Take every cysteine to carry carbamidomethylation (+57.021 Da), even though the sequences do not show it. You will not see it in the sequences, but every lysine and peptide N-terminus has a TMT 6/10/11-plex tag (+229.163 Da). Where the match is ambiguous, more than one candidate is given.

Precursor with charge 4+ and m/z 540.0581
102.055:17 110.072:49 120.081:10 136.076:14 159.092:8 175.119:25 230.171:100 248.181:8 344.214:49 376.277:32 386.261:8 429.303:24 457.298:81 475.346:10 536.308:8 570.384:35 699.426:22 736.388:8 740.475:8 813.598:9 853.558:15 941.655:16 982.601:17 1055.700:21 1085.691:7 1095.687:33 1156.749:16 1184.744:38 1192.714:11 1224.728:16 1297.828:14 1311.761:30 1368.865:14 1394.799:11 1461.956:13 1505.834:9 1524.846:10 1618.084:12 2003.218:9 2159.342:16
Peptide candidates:
  NLIEM[Oxidation]SELEIKHAR (0.99)
Molecular formula: C88[13C]8H163N23[15N]2O28S
Error: +0.2 ppm
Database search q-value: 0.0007
From protein: Sorting nexin-5 (SNX5, Q9Y5X3)
Residues: 375-388
Precursor neutral mass: 2156.203 Da
Fragment ions: 175.119 -> y_1, 740.475 -> y_4, 853.558 -> y_5, 982.601 -> y_6, 1095.687 -> y_7, 1224.728 -> y_8, 1311.761 -> y_9, 344.214 -> b_1, 457.298 -> b_2, 570.384 -> b_3, 699.426 -> b_4, 1394.799 -> y_10-64, 429.303 -> a_2, 102.055 -> imm(E), 110.072 -> imm(H), 230.171 -> whole tag

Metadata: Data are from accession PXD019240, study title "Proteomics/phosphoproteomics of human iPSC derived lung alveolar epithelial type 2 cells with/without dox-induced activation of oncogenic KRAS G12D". The sample was sourced from Homo sapiens. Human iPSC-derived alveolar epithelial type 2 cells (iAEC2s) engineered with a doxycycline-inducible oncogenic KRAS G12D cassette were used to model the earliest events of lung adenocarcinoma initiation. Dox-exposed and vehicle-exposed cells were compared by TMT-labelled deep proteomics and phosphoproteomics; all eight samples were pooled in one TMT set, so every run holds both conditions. Conditions of this sample: strain: iPSC line with NKX2-1 GFP and SFTPC tdTomato reporters; material: iPSC-derived alveolar epithelial type 2 cells; genotype: doxycycline-inducible KRAS G12D in AAVS1; extract: whole proteome; tmt mix: doxycycline vs vehicle. Digestion: trypsin. The experiment used Q Exactive HF-X as its mass spectrometer. Charge deconvolution was applied to those fragments whose charge was readable.